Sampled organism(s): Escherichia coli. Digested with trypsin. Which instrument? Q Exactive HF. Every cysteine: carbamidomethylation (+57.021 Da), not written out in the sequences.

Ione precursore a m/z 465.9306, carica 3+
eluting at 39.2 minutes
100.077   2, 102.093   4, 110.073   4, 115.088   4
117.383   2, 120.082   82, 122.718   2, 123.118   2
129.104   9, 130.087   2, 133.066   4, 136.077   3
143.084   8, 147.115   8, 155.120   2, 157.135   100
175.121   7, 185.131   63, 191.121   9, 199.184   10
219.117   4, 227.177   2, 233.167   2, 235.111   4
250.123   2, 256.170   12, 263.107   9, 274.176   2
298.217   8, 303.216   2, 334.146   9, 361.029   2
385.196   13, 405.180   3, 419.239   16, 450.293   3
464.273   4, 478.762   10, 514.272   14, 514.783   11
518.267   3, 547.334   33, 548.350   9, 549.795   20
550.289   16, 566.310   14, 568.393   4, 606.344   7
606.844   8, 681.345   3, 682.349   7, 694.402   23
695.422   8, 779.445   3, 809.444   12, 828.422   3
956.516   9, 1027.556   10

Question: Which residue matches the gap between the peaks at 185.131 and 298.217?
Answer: Measured gap 113.086 versus residue mass 113.084: a match to leucine or isoleucine (L/I).

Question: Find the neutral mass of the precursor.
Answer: 1394.770 Da, which is the difference m/z − 1.00728 multiplied by 3.

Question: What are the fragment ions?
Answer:
147.12 → y1+
303.22 → y2+
450.29 → y3+
547.33 → y4+
274.18 → y4++
694.40 → y5+
809.44 → y6+
956.52 → y7+
478.76 → y7++
1027.56 → y8+
514.27 → y8++
549.80 → y9++
606.34 → y10++
185.13 → b2+
298.22 → b3+
129.10 → y1-H2O+
130.09 → y1-NH3+
157.14 → a2+
115.09 → int(AA-CO)
143.08 → int(AA)
191.12 → int(AF-CO)
199.18 → int(LL-CO)
219.12 → int(AF)
227.18 → int(LL)
235.11 → int(FD-CO)
256.17 → int(LAA)
263.11 → int(FD)
334.15 → int(AFD)
405.18 → int(AAFD)
120.08 → imm F
606.84 → y10++ isotope

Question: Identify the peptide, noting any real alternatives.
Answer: ALLAAFDFPFRK, 0.99

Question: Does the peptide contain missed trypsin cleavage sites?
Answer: Yes, 1; the enzyme did not cut after R11.

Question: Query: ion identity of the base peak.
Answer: m/z 157.135 is due to a2+, that is, the first 2 residues (AL), charge 1+, minus CO.